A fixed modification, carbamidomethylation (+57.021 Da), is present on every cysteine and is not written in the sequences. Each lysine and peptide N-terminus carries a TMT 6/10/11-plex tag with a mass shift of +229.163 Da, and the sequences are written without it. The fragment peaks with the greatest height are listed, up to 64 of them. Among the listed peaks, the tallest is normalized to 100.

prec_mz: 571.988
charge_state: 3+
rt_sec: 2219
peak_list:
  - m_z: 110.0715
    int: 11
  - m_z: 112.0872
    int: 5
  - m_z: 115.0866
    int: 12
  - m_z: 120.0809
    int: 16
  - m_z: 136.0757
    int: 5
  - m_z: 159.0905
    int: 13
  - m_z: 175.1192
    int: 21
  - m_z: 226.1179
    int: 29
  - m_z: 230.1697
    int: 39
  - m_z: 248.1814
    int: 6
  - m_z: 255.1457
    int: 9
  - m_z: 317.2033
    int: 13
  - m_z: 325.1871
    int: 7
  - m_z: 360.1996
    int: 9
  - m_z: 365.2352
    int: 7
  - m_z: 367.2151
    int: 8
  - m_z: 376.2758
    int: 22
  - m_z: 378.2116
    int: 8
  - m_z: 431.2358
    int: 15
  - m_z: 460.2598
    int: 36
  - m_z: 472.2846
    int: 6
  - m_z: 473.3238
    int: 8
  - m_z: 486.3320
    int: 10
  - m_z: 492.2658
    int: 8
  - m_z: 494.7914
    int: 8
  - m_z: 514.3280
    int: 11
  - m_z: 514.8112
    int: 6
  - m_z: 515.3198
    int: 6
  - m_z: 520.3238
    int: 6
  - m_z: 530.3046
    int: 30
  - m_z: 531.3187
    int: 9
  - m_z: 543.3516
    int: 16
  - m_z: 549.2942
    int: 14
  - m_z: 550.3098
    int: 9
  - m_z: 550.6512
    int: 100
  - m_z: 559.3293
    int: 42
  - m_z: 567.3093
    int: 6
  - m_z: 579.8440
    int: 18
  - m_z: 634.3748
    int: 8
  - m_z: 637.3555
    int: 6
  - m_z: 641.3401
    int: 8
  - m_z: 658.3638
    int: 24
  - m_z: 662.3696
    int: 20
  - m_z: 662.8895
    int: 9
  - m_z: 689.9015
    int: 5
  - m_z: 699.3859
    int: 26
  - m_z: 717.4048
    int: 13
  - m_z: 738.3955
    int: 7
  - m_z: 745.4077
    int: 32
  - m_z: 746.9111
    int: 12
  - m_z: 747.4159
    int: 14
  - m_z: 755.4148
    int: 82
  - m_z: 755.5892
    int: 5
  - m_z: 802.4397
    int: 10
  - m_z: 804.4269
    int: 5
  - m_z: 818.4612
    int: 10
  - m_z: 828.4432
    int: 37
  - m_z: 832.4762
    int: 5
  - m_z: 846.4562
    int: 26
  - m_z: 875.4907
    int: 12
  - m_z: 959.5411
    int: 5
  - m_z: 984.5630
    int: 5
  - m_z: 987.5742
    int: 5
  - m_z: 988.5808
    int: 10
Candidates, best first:
- TEVWTLPQVAGQR (confident)
PTMs: only the fixed ones
Elemental formula: C74[13C]4H125N20[15N]O22
Matched intensity: 45%
Backbone bonds with an ion: 10 of 12
Protein: Retinol-binding protein 3 (RBP3, P10745)
Precursor neutral mass: 1712.942 Da
Specificity: one end was not made by the enzyme
Labelled peaks: 112.0872 = imm. R-NH3, 159.0905 = imm. W, 175.1192 = y1, 230.1697 = intact tag, 325.1871 = PQV internal, 360.1996 = y3, 378.2116 = y7^2, 431.2358 = y4, 460.2598 = b2, 530.3046 = y5, 559.3293 = b3, 641.3401 = y6-NH3, 658.3638 = y6, 738.3955 = y7-NH3, 745.4077 = b4, 755.4148 = y7, 818.4612 = a5, 828.4432 = b5-H2O, 846.4562 = b5, 959.5411 = b6

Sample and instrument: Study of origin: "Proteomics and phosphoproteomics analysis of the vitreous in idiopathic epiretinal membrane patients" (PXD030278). The specimen is from Homo sapiens. Sample conditions: material: vitreous humor. The digestion used trypsin. Data were collected with HCD fragmentation on Orbitrap Exploris 480.